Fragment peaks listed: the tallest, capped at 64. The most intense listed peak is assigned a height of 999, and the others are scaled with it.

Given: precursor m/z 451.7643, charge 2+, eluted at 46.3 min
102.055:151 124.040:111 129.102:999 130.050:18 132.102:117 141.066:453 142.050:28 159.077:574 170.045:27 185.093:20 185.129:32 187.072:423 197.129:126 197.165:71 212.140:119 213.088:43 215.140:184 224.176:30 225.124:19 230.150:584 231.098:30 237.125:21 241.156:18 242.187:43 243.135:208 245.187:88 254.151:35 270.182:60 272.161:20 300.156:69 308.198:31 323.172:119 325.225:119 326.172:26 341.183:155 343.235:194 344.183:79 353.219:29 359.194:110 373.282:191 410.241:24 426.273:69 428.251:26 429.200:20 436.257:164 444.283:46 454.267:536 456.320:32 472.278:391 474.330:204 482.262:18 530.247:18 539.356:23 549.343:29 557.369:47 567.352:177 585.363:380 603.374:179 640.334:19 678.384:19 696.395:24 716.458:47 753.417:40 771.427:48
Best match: GEIETKLI [99%]
Modified residues: none | Calculated mass: 901.5120 Da | Precursor mass error: +2.2 ppm | Share of listed intensity explained: 44% | Bonds covered: 6 of 7 | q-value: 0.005 | From protein: Kinesin-like protein KIF23 (KIF23, Q02241) | Residues: 869-876 | Taxon: Homo sapiens | Order not shown by the fragments: G1-E2
Assignments: immonium E at 102.055, y1 at 132.102, a2 at 159.077, b2 at 187.072, y2 at 245.187, a3 at 272.161, b3 at 300.156, internal-TKL-H2O at 325.225, internal-IET-H2O at 326.172, internal-ETK-H2O at 341.183, internal-TKL at 343.235, internal-IET at 344.183, internal-ETK at 359.194, y3 at 373.282, b4 at 429.200, y4-H2O at 456.320, internal-IETK at 472.278, y4 at 474.330, b5 at 530.247, y5-H2O at 585.363, y5 at 603.374, b6-H2O at 640.334, y6 at 716.458, b7-H2O at 753.417, b7 at 771.427

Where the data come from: Taxonomy: Homo sapiens. The peptides were not produced by a protease digestion step. Note that the instrument was Orbitrap Fusion.